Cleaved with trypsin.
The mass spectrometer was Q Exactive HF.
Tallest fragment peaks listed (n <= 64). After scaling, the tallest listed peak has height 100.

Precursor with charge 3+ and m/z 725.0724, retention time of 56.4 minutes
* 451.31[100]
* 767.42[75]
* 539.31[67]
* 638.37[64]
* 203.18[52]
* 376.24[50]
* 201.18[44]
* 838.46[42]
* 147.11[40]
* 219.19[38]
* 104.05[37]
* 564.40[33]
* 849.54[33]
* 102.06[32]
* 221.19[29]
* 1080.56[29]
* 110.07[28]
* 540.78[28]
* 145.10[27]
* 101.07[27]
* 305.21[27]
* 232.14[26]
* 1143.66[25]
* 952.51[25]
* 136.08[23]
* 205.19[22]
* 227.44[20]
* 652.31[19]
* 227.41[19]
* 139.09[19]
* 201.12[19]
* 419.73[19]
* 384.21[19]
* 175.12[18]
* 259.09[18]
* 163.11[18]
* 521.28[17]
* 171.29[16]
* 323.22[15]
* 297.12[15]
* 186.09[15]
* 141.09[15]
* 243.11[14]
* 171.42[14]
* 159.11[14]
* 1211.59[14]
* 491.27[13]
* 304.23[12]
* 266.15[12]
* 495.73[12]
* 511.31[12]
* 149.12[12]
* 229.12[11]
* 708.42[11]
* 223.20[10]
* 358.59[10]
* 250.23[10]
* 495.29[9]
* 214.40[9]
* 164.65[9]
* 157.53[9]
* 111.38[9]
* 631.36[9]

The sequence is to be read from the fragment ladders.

The precursor appears at m/z 725.0724 with charge 3+; its neutral mass is 2172.195 Da.

Here is the y series, read from the C-terminus and starting from water plus a proton (19.018):
y1 451.31: +432.29 = K(+304.21)
y2 564.40: +113.09 = L/I
y ion 849.54: +285.14 = perhaps E + R, or V + W (order unknown)
From the last y ion up to MH+: 1323.66 = a gap, left open

For the b series, read from the N-terminus and start from a proton (1.007):
b1 376.24: +375.23 = A with the terminal +304.21
b2 539.31: +163.07 = Y
b3 638.37: +99.06 = V
b4 767.42: +129.05 = E
b5 838.46: +71.04 = A
b6 952.51: +114.05 = N
b7 1080.56: +128.05 = Q
b8 1211.59: +131.03 = M

Joining the ladders at b 1211.59 and y 849.54: 113.08 = L/I

Partial sequence: [iTRAQ8plex]-AYVEANQML[gap 285.14]LK[iTRAQ8plex]. Read L as L or I.

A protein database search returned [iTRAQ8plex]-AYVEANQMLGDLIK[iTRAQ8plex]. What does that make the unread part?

285.14 Da is GDL, whose residues add up to 285.132.
Its calculated mass is 2172.207 Da, and the precursor gives 2172.195.

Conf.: high, 99%
Identified fragments: 101.07 (imm(Q)); 102.06 (imm(E)); 104.05 (imm(M)); 136.08 (imm(Y)); 305.21 (cleaved tag); 376.24 (b(1)); 451.31 (y(1)); 511.31 (a(2)); 539.31 (b(2)); 564.40 (y(2)); 638.37 (b(3)); 767.42 (b(4)); 838.46 (b(5)); 849.54 (y(5)); 952.51 (b(6)); 1080.56 (b(7)); 1211.59 (b(8))